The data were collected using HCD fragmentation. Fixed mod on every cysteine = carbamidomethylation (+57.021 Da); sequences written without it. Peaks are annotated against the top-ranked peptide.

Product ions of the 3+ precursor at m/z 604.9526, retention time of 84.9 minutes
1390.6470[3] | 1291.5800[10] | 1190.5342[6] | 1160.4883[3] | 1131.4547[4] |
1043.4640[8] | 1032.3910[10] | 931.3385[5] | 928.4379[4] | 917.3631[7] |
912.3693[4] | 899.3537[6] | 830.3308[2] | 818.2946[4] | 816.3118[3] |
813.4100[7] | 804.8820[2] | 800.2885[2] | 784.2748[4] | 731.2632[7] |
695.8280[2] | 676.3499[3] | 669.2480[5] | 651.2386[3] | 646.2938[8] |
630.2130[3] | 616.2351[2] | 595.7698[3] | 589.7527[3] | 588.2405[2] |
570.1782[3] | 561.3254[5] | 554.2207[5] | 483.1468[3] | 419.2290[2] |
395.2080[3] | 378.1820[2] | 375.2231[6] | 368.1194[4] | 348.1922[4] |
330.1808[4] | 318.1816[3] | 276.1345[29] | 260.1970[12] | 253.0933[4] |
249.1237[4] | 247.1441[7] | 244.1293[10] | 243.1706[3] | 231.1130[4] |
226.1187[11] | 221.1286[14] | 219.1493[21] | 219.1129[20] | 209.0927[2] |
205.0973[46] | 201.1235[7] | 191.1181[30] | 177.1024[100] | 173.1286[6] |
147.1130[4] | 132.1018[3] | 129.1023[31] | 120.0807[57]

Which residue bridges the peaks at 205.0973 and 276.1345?
Taking the difference yields 71.0372, in agreement with alanine (A), residue mass 71.0371.

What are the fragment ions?
- 132.1018: y(1) +I
- 260.1970: y(2) +K
- 375.2231: y(3) +D
- 561.3254: y(5) +SV
- 676.3499: y(6) +D
- 813.4100: y(7) +H
- 928.4379: y(8) +D
- 1043.4640: y(9) +D
- 1190.5342: y(10) +F
- 595.7698: y(10)++
- 1291.5800: y(11) +T
- 646.2938: y(11)++
- 1390.6470: y(12) +V
- 695.8280: y(12)++
- 804.8820: y(14)++ +AF
- 205.0973: b(2) +GF
- 276.1345: b(3) +A
- 243.1706: y(2)-NH3
- 177.1024: a(2)
- 173.1286: VT-CO internal
- 191.1181: FA-CO internal
- 201.1235: VT internal
- 219.1129: FA internal
- 219.1493: FV-CO internal
- 221.1286: TF-CO internal
- 231.1130: TF-H2O internal
- 244.1293: DK internal
- 247.1441: FV internal
- 249.1237: TF internal
- 253.0933: DH internal
- 318.1816: AFV internal
- 330.1808: FVT-H2O internal
- 348.1922: FVT internal
- 368.1194: DDH internal
- 419.2290: AFVT internal
- 483.1468: DDHD internal
- 120.0807: F immonium

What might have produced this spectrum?
GFAFVTFDDHDSVDKI, 99%

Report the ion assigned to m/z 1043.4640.
The peak at m/z 1043.4640 comes from y(9), that is, the last 9 residues (DDHDSVDKI), charge 1+.